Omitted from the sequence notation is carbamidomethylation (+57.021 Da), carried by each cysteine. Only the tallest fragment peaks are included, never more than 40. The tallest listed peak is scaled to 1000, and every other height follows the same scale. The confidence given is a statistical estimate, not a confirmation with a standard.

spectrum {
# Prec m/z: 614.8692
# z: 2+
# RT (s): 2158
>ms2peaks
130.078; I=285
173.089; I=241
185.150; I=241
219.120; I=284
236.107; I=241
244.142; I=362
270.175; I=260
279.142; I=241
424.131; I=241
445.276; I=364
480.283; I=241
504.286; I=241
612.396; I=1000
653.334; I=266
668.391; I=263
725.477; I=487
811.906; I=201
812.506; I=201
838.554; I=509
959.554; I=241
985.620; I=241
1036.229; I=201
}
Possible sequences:
1. TAAFLIPILNR (90%)
PTMs: none; Intensity explained: 25%; Cleavages seen: 4 of 10; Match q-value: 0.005; Order not shown by the fragments: T1-A2, I6-R11
Peak assignments: 838.554 is y7 | 725.477 is y6 | 173.089 is b2 | 504.286 is b5 | 985.620 is y8

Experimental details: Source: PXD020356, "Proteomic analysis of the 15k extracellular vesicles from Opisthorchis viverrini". Sample from Opisthorchis viverrini. Experimental condition: material: extracellular vesicles pelleting at 15,000 g (microvesicles); extract: EV cargo (luminal) proteins. Proteins were cut into peptides with trypsin. The mass spectrometer was TripleTOF 6600.